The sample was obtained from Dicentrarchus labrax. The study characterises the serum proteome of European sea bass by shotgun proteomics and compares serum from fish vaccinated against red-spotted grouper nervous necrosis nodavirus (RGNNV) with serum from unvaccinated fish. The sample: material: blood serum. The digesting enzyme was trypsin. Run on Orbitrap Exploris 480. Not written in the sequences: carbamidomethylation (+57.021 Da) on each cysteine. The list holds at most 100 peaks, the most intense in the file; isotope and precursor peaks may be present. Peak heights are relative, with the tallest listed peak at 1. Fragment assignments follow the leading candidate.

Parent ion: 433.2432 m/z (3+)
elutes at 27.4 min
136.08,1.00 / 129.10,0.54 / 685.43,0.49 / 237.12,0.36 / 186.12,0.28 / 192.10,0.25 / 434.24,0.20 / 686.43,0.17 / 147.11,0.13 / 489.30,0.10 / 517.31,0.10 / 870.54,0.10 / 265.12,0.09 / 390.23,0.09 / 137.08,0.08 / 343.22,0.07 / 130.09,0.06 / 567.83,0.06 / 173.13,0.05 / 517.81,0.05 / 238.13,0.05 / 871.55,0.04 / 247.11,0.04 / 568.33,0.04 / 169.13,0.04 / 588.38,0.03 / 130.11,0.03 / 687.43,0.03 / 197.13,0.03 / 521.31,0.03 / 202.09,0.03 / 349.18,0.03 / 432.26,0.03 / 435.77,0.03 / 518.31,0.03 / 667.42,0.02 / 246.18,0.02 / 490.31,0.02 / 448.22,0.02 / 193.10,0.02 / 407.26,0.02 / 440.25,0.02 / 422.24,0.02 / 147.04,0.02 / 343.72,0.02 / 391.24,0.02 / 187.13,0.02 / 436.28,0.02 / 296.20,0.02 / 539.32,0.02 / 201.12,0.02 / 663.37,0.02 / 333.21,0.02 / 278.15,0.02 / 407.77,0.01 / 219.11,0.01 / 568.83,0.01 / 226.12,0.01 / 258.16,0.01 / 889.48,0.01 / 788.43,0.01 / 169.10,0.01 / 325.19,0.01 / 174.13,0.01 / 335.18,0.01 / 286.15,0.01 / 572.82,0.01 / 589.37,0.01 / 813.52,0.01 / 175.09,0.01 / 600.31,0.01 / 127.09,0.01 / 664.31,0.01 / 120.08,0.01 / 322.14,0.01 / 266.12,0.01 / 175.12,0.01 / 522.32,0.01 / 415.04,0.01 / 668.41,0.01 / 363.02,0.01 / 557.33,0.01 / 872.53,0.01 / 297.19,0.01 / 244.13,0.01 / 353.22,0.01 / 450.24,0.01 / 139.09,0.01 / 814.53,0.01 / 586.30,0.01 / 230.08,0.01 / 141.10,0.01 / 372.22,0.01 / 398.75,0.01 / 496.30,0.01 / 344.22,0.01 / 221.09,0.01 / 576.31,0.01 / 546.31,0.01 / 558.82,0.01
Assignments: [(147.11, "y1 +K"), (246.18, "y2 +V"), (333.21, "y3 +S"), (390.23, "y4 +G"), (489.30, "y5 +V"), (588.38, "y6 +V"), (685.43, "y7 +P"), (343.22, "y7++"), (813.52, "y8 +K"), (407.26, "y8++"), (870.54, "y9 +G"), (435.77, "y9++"), (517.31, "y10++ +Y"), (567.83, "y11++ +T"), (265.12, "b2 +YT"), (576.31, "b11++"), (129.10, "y1-H2O"), (130.09, "y1-NH3"), (372.22, "y4-H2O"), (667.42, "y7-H2O"), (398.75, "y8-NH3++"), (558.82, "y11-H2O++"), (247.11, "b2-H2O"), (237.12, "a2"), (169.13, "int. PV-CO"), (186.12, "int. GK"), (197.13, "int. PV"), (221.09, "int. YG"), (226.12, "int. VGS-H2O"), (244.13, "int. VGS"), (296.20, "int. PVV"), (322.14, "int. TYG"), (349.18, "int. YGK"), (353.22, "int. PVVG"), (440.25, "int. PVVGS"), (450.24, "int. TYGK"), (539.32, "int. PVVGSV"), (136.08, "immonium Y"), (130.11, "y1-H2O 13C"), (137.08, "immonium Y 13C"), (187.13, "int. GK 13C"), (238.13, "a2 13C"), (266.12, "b2 13C"), (343.72, "y7++ 13C"), (344.22, "y7++ 13C2"), (391.24, "y4 13C"), (407.77, "y8++ 13C"), (490.31, "y5 13C"), (517.81, "y10++ 13C"), (518.31, "y10++ 13C2"), (568.33, "y11++ 13C"), (568.83, "y11++ 13C2"), (686.43, "y7 13C"), (687.43, "y7 13C2"), (814.53, "y8 13C"), (871.55, "y9 13C")]
Rank 1: YTYGKPVVGSVK - 0.99
PTMs: none
Calculated monoisotopic mass: 1296.7078 Da
Precursor error: -0.0 ppm
Share of listed intensity explained: 81%
Bond coverage: 11 of 11
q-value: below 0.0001
From protein: Alpha-2-macroglobulin (LOC127362918, A0A8P4G962)
Precursor neutral mass: 1296.708 Da